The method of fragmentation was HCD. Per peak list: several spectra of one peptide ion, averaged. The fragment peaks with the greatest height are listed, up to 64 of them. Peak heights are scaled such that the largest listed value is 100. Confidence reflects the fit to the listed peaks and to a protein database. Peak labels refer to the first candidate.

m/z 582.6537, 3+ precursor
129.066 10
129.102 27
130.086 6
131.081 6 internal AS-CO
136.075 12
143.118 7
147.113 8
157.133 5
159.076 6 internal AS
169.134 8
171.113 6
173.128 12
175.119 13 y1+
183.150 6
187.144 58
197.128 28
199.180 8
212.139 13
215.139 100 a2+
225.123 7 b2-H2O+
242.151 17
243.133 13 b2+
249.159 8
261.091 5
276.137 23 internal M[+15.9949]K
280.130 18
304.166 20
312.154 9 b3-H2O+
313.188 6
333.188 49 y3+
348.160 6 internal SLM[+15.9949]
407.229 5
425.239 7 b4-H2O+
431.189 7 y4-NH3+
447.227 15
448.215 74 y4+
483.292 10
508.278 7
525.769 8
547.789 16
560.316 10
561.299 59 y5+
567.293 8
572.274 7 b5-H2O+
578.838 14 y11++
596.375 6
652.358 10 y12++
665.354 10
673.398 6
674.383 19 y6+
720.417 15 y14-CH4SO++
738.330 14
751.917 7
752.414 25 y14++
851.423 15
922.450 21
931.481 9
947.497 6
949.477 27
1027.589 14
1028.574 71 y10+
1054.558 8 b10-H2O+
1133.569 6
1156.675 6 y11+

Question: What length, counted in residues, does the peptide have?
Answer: Its length is 16 residues.

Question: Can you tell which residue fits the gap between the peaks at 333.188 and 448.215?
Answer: Between the peaks lies a gap of 115.027, matching asparagine (N) with deamidation, for which the residue mass is 115.027.

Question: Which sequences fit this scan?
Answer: EISLM[+15.9949]KPGSLLIN[+0.9840]ASR - 0.99

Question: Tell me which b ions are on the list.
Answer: b2.